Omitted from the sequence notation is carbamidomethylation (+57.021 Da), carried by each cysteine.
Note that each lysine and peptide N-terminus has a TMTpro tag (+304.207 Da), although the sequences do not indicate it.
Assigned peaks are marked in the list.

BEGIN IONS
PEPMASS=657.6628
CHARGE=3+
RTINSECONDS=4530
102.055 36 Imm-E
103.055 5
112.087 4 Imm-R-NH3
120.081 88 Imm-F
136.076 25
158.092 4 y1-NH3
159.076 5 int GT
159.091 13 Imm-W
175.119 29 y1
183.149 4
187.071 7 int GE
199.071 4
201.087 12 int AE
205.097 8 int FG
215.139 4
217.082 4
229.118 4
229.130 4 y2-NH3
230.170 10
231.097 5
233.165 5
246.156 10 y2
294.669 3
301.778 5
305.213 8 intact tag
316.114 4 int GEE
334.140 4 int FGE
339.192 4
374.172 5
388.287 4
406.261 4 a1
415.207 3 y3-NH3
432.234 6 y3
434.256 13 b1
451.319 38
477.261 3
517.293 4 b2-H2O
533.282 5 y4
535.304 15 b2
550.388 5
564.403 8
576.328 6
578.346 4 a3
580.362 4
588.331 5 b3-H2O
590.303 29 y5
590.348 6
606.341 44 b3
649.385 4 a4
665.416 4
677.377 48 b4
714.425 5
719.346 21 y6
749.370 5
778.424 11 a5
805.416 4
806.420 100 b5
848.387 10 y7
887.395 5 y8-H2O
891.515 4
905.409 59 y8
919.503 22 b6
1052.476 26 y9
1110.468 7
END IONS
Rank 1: ETAAELFGEEGTWAR, 99%
Modifications: only the fixed ones
Chemical formula: C81[13C]7H132N20[15N]2O29
Error: -2.0 ppm
Share of listed intensity explained: 78%
Cleavages seen: 14 of 14
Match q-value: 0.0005
Order taken from the database: none

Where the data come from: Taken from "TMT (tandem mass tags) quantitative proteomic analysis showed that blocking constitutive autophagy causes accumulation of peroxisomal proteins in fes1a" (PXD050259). Taxonomy: Arabidopsis thaliana. Experimental condition: material: seedlings; medium: MS solid medium. The sample was digested using trypsin. Note that the data were acquired on Q Exactive HF with HCD fragmentation.